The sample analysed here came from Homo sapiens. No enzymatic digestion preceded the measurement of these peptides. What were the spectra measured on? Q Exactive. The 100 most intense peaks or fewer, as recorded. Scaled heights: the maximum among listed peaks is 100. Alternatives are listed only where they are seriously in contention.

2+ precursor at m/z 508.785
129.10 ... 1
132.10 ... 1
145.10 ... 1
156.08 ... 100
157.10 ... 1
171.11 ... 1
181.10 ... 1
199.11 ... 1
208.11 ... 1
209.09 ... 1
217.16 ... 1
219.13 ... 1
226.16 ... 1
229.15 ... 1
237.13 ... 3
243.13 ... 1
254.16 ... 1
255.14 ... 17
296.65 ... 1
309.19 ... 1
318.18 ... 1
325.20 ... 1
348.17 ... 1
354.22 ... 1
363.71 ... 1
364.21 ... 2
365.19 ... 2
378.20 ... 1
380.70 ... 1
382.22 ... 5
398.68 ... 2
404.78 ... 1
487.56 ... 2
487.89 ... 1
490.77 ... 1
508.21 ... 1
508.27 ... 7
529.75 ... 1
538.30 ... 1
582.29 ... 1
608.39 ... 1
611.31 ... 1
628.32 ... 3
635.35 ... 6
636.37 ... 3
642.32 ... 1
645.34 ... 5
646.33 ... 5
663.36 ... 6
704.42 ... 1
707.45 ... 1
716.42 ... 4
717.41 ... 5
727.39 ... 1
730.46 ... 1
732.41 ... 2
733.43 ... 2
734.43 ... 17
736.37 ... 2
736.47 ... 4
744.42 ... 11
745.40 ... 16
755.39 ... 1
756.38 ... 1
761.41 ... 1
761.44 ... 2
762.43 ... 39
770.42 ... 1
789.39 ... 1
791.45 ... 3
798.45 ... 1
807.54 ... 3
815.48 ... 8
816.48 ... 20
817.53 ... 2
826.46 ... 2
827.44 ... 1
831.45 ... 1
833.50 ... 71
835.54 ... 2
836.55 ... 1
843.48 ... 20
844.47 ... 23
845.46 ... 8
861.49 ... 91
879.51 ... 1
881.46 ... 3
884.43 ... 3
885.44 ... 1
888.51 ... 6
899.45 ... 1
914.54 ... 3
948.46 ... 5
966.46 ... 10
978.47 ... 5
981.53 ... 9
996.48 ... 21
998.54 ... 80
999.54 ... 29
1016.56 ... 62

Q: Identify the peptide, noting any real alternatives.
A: QPRPPSVVH
Est. probability: 99%

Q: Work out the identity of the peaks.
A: 156.08 y1, 208.11 b2-H2O, 209.09 b2-NH3, 237.13 y2-H2O, 254.16 int(PR), 255.14 y2, 318.18 y6++, 354.22 y3, 364.21 b3-H2O, 365.19 b3-NH3, 382.22 b3, 538.30 y5, 635.35 y6, 645.34 b6-H2O, 646.33 b6-NH3, 663.36 b6, 734.43 a7, 744.42 b7-H2O, 745.40 b7-NH3, 762.43 b7, 791.45 y7, 833.50 a8, 843.48 b8-H2O, 844.47 b8-NH3, 861.49 b8, 888.51 y8, 1016.56 prec